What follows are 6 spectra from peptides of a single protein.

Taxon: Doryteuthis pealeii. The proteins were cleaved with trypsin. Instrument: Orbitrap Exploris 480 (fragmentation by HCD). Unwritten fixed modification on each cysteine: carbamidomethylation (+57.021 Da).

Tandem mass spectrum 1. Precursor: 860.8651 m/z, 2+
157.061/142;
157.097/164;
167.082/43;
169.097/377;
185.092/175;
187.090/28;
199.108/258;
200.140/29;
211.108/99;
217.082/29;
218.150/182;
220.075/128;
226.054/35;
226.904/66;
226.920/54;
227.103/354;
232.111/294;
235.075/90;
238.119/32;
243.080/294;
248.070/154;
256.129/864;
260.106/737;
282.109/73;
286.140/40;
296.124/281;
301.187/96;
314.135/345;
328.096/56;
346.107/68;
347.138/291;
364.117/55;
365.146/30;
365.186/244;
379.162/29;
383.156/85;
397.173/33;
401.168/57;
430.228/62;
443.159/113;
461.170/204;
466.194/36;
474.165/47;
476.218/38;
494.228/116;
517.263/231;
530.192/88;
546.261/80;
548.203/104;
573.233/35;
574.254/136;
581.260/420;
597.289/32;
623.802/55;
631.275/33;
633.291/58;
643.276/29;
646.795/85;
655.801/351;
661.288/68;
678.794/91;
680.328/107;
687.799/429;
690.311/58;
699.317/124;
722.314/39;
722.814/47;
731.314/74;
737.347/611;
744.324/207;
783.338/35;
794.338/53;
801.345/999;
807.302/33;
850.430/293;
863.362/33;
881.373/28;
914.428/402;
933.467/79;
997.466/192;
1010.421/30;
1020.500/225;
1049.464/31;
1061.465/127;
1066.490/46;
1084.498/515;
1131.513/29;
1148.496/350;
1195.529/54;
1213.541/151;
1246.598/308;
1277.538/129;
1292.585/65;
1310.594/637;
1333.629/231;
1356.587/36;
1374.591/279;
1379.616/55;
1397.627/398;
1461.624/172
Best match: VCSPESM[+15.9949]IGYSEM[+15.9949]AK
Match probability: 99%
Other contenders: none found
What each peak is: y7 (801.345) | b2 (260.106) | y12-CH4SO (1310.594) | y7-CH4SO (737.347) | y10-CH4SO (1084.498) | y12 2+ (687.799) | y5 (581.260) | y8 (914.428) | y13-CH4SO (1397.627) | y12-CH4SO 2+ (655.801) | y10 (1148.496) | SPE internal (314.135) | a2 (232.111) | y8-CH4SO (850.430) | b3 (347.138) | SPE-H2O internal (296.124) | y12 (1374.591) | y3 (365.186) | y5-CH4SO (517.263) | y6 (744.324) | PESM[+15.9949] internal (461.170) | y9-CH4SO (997.466) | y2 (218.150) | y13 (1461.624) | y11-CH4SO (1213.541) | PESM[+15.9949]I internal (574.254) | y11 (1277.538) | y9 (1061.465) | y13-CH4SO 2+ (699.317) | y4 (494.228) | y6-CH4SO (680.328) | y3-CH4SO (301.187) | y12-H2O 2+ (678.794) | y13 2+ (731.314) | ESM[+15.9949]-H2O internal (346.107) | y4-CH4SO (430.228) | SPES internal (401.168) | ESM[+15.9949] internal (364.117) | y13-H2O 2+ isotope (722.814) | CSPE internal (474.165) | y13-H2O 2+ (722.314) | y4-H2O (476.218) | y12-H2O (1356.587) | b5 (573.233) | y7-H2O (783.338) | b7 (807.302) | PESM[+15.9949]IG internal (631.275) | y2-H2O (200.140)

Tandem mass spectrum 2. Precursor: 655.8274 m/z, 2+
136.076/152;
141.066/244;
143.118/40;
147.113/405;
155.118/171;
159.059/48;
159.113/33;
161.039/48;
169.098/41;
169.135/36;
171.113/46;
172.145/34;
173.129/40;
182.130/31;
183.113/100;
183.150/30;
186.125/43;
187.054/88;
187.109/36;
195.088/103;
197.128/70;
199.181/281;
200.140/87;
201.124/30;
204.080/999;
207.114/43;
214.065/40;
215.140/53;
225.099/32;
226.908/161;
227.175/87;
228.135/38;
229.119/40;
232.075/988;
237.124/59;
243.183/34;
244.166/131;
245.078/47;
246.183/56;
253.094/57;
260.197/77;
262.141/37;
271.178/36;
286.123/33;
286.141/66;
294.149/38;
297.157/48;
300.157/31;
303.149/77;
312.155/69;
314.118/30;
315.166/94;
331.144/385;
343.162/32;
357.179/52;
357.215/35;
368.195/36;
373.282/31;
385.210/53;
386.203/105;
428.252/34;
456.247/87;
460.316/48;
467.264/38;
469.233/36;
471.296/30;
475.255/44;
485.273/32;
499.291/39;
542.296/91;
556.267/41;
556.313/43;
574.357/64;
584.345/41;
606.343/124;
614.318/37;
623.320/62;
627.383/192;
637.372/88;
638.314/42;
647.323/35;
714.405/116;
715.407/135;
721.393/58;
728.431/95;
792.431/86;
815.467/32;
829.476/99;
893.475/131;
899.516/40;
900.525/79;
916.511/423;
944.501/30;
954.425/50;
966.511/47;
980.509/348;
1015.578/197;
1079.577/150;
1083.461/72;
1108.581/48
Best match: CAVSTAM[+15.9949]NSLIK
Match probability: 99%
Other contenders: none found
What each peak is: a2 (204.080) | b2 (232.075) | y9-CH4SO (916.511) | y1 (147.113) | b3 (331.144) | y9 (980.509) | y10-CH4SO (1015.578) | y10 (1079.577) | y8 (893.475) | y8-CH4SO (829.476) | y7-CH4SO (728.431) | NSL internal (315.166) | y7 (792.431) | y2 (260.197) | a3 (303.149) | y5 (574.357) | y6 (721.393) | NSL-H2O internal (297.157) | y4 (460.316) | b2-H2O (214.065) | NSLI internal (428.252) | y3 (373.282)

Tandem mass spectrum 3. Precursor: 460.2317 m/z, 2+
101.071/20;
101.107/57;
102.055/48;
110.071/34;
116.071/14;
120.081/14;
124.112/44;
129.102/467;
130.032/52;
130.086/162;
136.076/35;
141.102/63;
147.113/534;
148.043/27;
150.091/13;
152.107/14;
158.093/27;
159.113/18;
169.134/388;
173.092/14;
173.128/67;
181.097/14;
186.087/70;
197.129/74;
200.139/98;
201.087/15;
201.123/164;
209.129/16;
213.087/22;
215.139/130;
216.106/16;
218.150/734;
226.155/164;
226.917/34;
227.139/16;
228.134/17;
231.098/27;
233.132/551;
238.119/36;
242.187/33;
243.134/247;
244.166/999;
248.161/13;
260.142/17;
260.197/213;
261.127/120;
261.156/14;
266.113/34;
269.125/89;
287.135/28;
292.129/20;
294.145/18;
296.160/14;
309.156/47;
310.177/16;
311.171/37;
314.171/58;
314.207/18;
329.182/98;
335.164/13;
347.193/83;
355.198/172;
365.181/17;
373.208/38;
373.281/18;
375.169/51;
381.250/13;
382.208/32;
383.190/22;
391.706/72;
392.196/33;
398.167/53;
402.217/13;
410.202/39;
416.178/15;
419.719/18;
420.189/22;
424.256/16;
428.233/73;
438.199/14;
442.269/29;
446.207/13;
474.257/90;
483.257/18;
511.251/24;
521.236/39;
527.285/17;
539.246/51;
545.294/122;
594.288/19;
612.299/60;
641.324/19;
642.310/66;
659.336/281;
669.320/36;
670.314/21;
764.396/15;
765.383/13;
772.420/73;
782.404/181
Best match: M[+15.9949]LNATEPK
Match probability: 99%
Other contenders: none found
What each peak is: y2 (244.166) | a2 (233.132) | y1 (147.113) | y1-H2O (129.102) | y6 (659.336) | y3-H2O (355.198) | y2-H2O (226.155) | y1-NH3 (130.086) | y5 (545.294) | b2 (261.127) | y4 (474.257) | NAT-H2O internal (269.125) | b2-CH4SO (197.129) | parent-CH4SO 2+ (428.233) | y7 (772.420) | y6-NH3 (642.310) | b6-CH4SO (612.299) | immonium K (101.107) | b3 (375.169) | immonium E (102.055) | y3 (373.208) | b3-CH4SO (311.171) | b4-CH4SO (382.208) | NAT internal (287.135) | y6-H2O (641.324) | b5-CH4SO (483.257) | y5-H2O (527.285) | y2-NH3 (227.139) | NATE internal (416.178) | b4 (446.207)

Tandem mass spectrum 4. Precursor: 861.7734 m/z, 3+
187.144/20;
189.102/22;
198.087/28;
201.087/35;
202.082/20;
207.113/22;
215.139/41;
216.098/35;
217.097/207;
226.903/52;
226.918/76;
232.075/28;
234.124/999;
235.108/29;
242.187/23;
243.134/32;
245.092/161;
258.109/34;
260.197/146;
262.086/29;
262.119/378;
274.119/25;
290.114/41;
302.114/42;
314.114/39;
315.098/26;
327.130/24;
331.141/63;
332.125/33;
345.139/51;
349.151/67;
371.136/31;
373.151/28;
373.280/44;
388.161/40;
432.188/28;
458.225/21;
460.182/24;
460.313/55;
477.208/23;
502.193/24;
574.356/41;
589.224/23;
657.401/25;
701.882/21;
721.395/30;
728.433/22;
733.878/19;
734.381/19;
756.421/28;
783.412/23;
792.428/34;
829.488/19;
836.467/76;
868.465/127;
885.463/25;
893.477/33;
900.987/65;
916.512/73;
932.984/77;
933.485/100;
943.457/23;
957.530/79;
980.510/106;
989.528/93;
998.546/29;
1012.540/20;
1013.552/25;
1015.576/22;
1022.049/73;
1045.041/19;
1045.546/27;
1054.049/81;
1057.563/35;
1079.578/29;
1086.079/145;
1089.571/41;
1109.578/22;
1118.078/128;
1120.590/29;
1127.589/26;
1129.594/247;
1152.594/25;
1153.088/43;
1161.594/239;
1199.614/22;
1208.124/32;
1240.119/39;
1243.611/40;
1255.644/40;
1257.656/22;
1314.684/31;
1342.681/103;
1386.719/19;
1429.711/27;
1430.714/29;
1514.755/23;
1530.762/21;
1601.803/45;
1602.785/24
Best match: NFSGAELEGLVRCAVSTAM[+15.9949]NSLIK
Match probability: 99%
Other contenders: none found
What each peak is: a2 (234.124) | b2 (262.119) | y22-CH4SO 2+ (1129.594) | y22 2+ (1161.594) | FS-H2O internal (217.097) | b2-NH3 (245.092) | y2 (260.197) | y21-CH4SO 2+ (1086.079) | y21 2+ (1118.078) | y16 2+ (868.465) | y9 (980.510) | y17 2+ isotope (933.485) | y18 2+ (989.528) | y19 2+ (1054.049) | y18-CH4SO 2+ (957.530) | y17 2+ (932.984) | y16-CH4SO 2+ (836.467) | y19-CH4SO 2+ (1022.049) | y9-CH4SO (916.512) | b3 (349.151) | y17-CH4SO 2+ (900.987) | b3-H2O (331.141) | y4 (460.313) | SGAE internal (345.139) | y3 (373.280) | y22-NH3 2+ (1153.088) | EL-CO internal (215.139) | y5 (574.356) | y20 2+ (1089.571) | b12-H2O (1255.644) | b4-H2O (388.161) | y20-CH4SO 2+ (1057.563) | SGA internal (216.098) | AE internal (201.087) | y7 (792.428) | GAE internal (258.109) | b3-NH3 (332.125) | y8 (893.477) | EL internal (243.134) | y6 (721.395) | FS internal (235.108) | y10 (1079.578) | M[+15.9949]N internal (262.086) | SGA-H2O internal (198.087) | CA internal (232.075) | y19-H2O 2+ isotope (1045.546) | y22-H2O 2+ (1152.594) | b5-NH3 (460.182) | y14 2+ (783.412) | b5 (477.208) | y2-H2O (242.187) | b6-NH3 (589.224) | y7-CH4SO (728.433) | y10-CH4SO (1015.576) | FS-CO internal (207.113) | y13-CH4SO 2+ (701.882) | NS internal (202.082) | y3 2+ (187.144) | y13 2+ isotope (734.381) | y13 2+ (733.878) | y19-H2O 2+ (1045.041)

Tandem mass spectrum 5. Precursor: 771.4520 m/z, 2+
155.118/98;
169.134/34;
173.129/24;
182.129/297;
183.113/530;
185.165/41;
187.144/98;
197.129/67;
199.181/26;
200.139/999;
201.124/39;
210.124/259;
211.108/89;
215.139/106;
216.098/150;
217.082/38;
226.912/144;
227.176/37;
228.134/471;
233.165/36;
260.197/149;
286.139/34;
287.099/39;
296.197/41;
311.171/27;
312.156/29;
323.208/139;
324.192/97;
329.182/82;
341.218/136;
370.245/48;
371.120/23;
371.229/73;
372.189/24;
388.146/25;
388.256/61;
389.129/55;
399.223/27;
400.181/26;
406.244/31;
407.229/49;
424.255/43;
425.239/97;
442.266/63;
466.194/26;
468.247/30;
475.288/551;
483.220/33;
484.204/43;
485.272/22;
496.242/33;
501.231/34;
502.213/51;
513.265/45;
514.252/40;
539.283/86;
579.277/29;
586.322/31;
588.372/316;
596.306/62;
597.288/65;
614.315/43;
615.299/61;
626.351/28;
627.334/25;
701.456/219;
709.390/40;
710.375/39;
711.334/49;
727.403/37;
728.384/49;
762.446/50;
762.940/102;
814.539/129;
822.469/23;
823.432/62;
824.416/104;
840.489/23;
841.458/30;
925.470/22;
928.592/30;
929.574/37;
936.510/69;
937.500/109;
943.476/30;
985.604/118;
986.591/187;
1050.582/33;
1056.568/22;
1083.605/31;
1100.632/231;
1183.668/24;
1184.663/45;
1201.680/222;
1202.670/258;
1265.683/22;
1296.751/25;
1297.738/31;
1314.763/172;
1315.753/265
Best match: QVLTDGNLLISQIK
Match probability: 99%
Other contenders: none found
What each peak is: a2 (200.139) | y4 (475.288) | IS-H2O internal (183.113) | b2 (228.134) | y5 (588.372) | b2-H2O (210.124) | y10 (1100.632) | y11 (1201.680) | y6 (701.456) | y12 (1314.763) | SQ internal (216.098) | y2 (260.197) | b3-H2O (323.208) | b3 (341.218) | y7 (814.539) | y9 (985.604) | b9-NH3 (937.500) | LT internal (215.139) | b8-NH3 (824.416) | parent-NH3 2+ (762.940) | LT-CO internal (187.144) | b3-NH3 (324.192) | b4-NH3 (425.239) | b2-NH3 (211.108) | b5-H2O (539.283) | ISQ internal (329.182) | y3-NH3 (371.229) | b9-H2O (936.510) | LT-H2O internal (197.129) | b6-NH3 (597.288) | b4 (442.266) | b6-H2O (596.306) | b8-H2O (823.432) | y3 (388.256) | parent-H2O 2+ (762.446) | b7-NH3 (711.334) | y3-H2O (370.245) | y11-NH3 (1184.663) | b6 (614.315) | b4-H2O (424.255) | IS internal (201.124) | DGN internal (287.099) | TD internal (217.082) | LL internal (227.176) | b10-NH3 (1050.582) | y10-NH3 (1083.605) | a6 (586.322) | y12-NH3 (1297.738) | y8 (928.592) | ISQ-H2O internal (311.171) | LL-CO internal (199.181) | DGNL internal (400.181) | TDGN internal (388.146) | y12-H2O (1296.751) | y11-H2O (1183.668) | IS-CO internal (173.129) | b12-NH3 (1265.683)

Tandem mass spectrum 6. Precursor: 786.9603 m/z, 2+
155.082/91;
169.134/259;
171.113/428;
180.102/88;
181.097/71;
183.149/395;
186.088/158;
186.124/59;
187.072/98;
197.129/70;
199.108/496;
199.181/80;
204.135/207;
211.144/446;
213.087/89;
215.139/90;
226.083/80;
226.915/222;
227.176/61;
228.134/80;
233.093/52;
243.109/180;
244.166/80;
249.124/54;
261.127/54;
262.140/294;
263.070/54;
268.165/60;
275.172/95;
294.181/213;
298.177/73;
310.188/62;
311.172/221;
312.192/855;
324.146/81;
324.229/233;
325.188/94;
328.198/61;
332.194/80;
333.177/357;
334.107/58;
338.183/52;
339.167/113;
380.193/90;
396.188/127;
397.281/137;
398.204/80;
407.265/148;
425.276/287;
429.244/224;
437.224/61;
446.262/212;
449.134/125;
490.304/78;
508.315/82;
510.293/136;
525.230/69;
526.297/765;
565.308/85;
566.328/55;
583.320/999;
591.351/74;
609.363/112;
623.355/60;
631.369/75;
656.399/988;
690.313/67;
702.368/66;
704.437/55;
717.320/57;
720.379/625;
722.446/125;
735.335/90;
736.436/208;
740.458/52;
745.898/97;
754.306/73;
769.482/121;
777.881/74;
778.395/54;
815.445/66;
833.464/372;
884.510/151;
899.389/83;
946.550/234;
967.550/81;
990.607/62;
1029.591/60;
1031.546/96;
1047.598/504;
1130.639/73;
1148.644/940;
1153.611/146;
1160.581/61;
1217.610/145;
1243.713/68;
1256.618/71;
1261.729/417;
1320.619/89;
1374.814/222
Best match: TPLLTTLLHGPPGAGK
Match probability: 99%
Other contenders: none found
What each peak is: y7 (583.320) | y12 (1148.644) | b3 (312.192) | y6 (526.297) | y8 (720.379) | y11 (1047.598) | b2 (199.108) | PL internal (211.144) | a2 (171.113) | y13 (1261.729) | PL-CO internal (183.149) | y9 (833.464) | b4 (425.276) | y10 (946.550) | PLL internal (324.229) | y5 (429.244) | y14 (1374.814) | b3-H2O (294.181) | y15 2+ (736.436) | y2 (204.135) | GAG internal (186.088) | b4-H2O (407.265) | a4 (397.281) | b7-H2O (722.446) | b6-H2O (609.363) | y3 (275.172) | GP internal (155.082) | LT internal (215.139) | PPGAG internal (380.193) | b5-H2O (508.315) | y4 (332.194) | LL-CO internal (199.181) | y13 2+ (631.369) | y12-H2O (1130.639) | b2-H2O (181.097) | LT-H2O internal (197.129) | y13-H2O (1243.713) | b9 (990.607) | LL internal (227.176) | y2-H2O (186.124) | b7 (740.458)

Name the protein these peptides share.
Vesicle-fusing ATPase (nsf, O46136).

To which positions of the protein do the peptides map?
MLNATEPK (133-140), NFSGAELEGLVRCAVSTAMNSLIK (292-315), CAVSTAMNSLIK (304-315), QVLTDGNLLISQIK (372-385), TPLLTTLLHGPPGAGK (390-405), VCSPESMIGYSEMAK (423-437).

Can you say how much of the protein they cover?
77 of the 600 residues, or 13%.